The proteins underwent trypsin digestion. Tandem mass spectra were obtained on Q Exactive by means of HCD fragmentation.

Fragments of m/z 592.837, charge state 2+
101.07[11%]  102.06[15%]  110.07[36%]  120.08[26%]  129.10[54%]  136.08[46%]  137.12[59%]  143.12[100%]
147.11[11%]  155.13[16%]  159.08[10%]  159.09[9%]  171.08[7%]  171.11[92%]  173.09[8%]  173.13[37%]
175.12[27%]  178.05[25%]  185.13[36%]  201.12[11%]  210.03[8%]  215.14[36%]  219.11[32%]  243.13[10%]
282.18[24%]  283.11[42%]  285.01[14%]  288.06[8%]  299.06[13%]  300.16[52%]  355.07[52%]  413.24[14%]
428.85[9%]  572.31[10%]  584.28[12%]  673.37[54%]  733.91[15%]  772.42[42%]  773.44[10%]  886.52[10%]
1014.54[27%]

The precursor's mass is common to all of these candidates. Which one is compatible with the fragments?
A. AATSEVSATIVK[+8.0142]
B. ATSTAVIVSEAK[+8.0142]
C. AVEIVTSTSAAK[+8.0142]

Answer C: AVEIVTSTSAAK[+8.0142]. Counting the matched b and y ions gives 1 for A, 2 for B and 8 for C.

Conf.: 99%
Annotation: 155.13 -> y1, 572.31 -> y6, 673.37 -> y7, 772.42 -> y8, 1014.54 -> y10, 171.11 -> b2, 300.16 -> b3, 413.24 -> b4, 137.12 -> y1-H2O, 143.12 -> a2, 102.06 -> Imm-E